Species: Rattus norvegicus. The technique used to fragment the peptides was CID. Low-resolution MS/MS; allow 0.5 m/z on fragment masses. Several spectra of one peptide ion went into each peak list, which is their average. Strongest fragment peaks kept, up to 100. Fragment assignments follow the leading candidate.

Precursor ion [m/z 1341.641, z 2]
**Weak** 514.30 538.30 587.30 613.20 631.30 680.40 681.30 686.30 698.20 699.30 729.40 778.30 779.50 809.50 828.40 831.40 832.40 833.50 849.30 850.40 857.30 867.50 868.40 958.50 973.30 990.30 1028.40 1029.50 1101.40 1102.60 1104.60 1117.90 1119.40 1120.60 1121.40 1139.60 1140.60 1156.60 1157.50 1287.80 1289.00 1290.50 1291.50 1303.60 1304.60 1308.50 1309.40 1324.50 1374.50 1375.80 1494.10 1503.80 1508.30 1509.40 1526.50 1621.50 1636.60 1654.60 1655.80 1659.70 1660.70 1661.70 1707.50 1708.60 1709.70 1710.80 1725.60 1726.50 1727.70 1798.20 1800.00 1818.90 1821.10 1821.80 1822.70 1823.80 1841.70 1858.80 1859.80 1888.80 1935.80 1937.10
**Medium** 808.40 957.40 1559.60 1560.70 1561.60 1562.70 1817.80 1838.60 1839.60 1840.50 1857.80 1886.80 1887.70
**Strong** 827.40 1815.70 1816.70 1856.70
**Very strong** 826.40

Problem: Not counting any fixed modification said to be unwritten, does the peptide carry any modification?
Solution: No modification to report.

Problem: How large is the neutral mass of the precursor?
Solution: Multiplying (m/z − 1.00728) by 2 gives a neutral mass of 2681.267 Da.

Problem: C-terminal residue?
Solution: Lysine (K).

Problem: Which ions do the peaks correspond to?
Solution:
y6 729.40
y7 826.40
y8 957.40
y9 1028.40
y10 1156.60
y11 1303.60
y12 1374.50
y16 1815.70
y17 1886.80
b12 1308.50
b14 1526.50
b15 1654.60
b16 1725.60
b17 1856.70
y7-18 808.40
b6-18 631.30
b7-18 778.30
b8-18 849.30
b12-18 1290.50
b18-18 1935.80
y7 isotope 827.40
b8-18 isotope 850.40
y8 isotope 958.50
y9 isotope 1029.50
y10 isotope 1157.50
y11 isotope 1304.60
b12 isotope 1309.40
b16 isotope 1726.50
y16 isotope 1816.70
b17 isotope 1857.80
y17 isotope 1887.70

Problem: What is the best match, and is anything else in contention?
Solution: EGVYTVFAPTNEAFQAMPPEELNK
Estimated probability: 99%

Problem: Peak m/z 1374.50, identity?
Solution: The peak at m/z 1374.50 is y12: the last 12 residues (AFQAMPPEELNK), charge 1+.

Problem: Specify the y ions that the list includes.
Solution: y6, y7, y8, y9, y10, y11, y12, y16 and y17.

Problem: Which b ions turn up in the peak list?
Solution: b12, b14, b15, b16 and b17.